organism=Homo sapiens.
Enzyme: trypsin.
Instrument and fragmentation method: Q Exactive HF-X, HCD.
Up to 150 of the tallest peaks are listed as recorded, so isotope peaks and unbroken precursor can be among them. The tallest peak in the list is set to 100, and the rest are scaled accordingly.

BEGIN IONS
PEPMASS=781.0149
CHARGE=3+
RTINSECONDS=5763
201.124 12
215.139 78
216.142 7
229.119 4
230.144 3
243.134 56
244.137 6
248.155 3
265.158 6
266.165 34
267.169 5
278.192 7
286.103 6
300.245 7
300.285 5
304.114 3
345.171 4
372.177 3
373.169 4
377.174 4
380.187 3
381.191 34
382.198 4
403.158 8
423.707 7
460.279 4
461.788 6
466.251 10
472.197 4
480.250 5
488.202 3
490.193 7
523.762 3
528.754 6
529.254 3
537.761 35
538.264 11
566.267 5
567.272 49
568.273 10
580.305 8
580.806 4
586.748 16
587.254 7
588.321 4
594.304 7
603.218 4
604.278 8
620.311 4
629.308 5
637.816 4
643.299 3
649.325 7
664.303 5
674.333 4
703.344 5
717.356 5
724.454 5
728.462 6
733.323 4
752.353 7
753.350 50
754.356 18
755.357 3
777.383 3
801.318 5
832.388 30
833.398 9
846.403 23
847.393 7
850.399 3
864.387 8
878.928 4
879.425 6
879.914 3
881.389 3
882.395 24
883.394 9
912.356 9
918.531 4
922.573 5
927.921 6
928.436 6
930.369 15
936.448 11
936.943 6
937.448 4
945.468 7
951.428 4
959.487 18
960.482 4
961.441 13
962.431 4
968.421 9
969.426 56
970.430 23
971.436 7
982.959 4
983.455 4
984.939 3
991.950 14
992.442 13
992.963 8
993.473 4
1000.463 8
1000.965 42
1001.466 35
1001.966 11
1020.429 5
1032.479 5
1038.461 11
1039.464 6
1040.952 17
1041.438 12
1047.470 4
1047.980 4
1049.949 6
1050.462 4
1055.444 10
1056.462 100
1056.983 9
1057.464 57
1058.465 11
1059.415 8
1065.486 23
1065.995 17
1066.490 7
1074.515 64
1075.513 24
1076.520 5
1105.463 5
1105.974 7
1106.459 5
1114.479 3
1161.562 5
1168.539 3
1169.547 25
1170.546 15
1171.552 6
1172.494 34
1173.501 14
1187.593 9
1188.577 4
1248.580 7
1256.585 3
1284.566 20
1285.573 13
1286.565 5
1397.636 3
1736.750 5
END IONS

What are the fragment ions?
201.124: int(LS) | 215.139: a2+ | 216.142: a2+ isotope | 229.119: int(LD) | 243.134: b2+ | 244.137: b2+ isotope | 248.155: y2-H2O+ | 266.165: y2+ | 267.169: y2+ isotope | 286.103: int(SSE-H2O) | 304.114: int(SSE) | 345.171: int(WW-CO) | 372.177: b3+ | 373.169: int(WW) | 377.174: y5++ | 380.187: b6-H2O++ | 381.191: y3+ | 382.198: y3+ isotope | 423.707: b7-H3PO4++ | 480.250: b8-H3PO4++ | 490.193: int(SSEW) | 537.761: b9-H3PO4++ | 538.264: b9-H3PO4++ isotope | 567.272: y4+ | 568.273: y4+ isotope | 586.748: b9++ | 587.254: b9++ isotope | 594.304: b10-H3PO4++ | 603.218: int(WWDD) | 637.816: b11-H3PO4++ | 643.299: b10++ | 649.325: b5+ | 753.350: y5+ | 754.356: y5+ isotope | 755.357: y5+ 2nd isotope | 777.383: b6+ | 846.403: b7-H3PO4+ | 864.387: y6-H2O+ | 878.928: y14-H3PO4++ | 879.425: y14-H3PO4++ isotope | 882.395: y6+ | 883.394: y6+ isotope | 927.921: y14++ | 936.448: y15-H3PO4++ | 936.943: y15-H3PO4++ isotope | 937.448: y15-H3PO4++ 2nd isotope | 959.487: b8-H3PO4+ | 960.482: b8-H3PO4+ isotope | 969.426: y7+ | 970.430: y7+ isotope | 971.436: y7+ 2nd isotope | 1000.965: y16-H3PO4++ | 1001.466: y16-H3PO4++ isotope | 1001.966: y16-H3PO4++ 2nd isotope | 1040.952: y16-H2O++ | 1041.438: y16-NH3++ | 1049.949: y16++ | 1056.462: y8+ | 1057.464: y8+ isotope | 1058.465: y8+ 2nd isotope | 1065.486: y17-H3PO4++ | 1065.995: y17-H3PO4++ isotope | 1066.490: y17-H3PO4++ 2nd isotope | 1074.515: b9-H3PO4+ | 1075.513: b9-H3PO4+ isotope | 1076.520: b9-H3PO4+ 2nd isotope | 1105.463: y17-H2O++ | 1105.974: y17-H2O++ isotope | 1114.479: y17++ | 1169.547: y9+ | 1170.546: y9+ isotope | 1171.552: y9+ 2nd isotope | 1172.494: b9+ | 1173.501: b9+ isotope | 1187.593: b10-H3PO4+ | 1284.566: y10+ | 1285.573: y10+ isotope | 1286.565: y10+ 2nd isotope

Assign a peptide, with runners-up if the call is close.
#1 LEEDR[Label:13C(6)]QS[Phospho]LDLSSEWWDDK[Label:2H(4)] [confident]